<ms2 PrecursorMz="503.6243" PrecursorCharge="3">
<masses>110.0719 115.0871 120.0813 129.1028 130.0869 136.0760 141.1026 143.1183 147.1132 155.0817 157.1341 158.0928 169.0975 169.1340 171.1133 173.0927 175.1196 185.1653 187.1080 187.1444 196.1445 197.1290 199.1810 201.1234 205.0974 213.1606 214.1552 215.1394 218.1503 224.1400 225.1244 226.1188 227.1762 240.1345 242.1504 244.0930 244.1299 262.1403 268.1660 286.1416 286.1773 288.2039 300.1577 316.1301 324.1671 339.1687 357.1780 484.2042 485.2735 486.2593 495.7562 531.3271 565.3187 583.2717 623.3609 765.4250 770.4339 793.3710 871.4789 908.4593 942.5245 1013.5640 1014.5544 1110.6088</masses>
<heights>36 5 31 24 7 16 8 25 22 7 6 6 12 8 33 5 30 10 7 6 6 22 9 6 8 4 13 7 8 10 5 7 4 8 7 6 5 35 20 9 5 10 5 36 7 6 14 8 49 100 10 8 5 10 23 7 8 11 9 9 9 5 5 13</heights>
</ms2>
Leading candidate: LTALPAATFPHTIR
Estimated probability: 99%
Precursor error: -0.0 ppm; Observed mass: 1507.851 Da
Matched peaks: H immonium at 110.0719, F immonium at 120.0813, y1-NH3 at 158.0928, y1 at 175.1196, a2 at 187.1444, b2-H2O at 197.1290, b2 at 215.1394, int AAT-H2O at 226.1188, int PAA at 240.1345, int AAT at 244.1299, b3-H2O at 268.1660, b3 at 286.1773, y2 at 288.2039, y5 at 623.3609, y6 at 770.4339, y7 at 871.4789, y8 at 942.5245, y9 at 1013.5640, y10 at 1110.6088

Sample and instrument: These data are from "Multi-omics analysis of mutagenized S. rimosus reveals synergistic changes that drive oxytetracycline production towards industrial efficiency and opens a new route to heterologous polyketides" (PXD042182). Sampled organism(s): Streptomyces rimosus subsp. rimosus. Sample conditions: material: cells. The protein sample was treated with trypsin for digestion. The instrument was Q Exactive HF. Peaks come from MaxQuant's processed lists, in which most multiply charged fragments are given as 1+.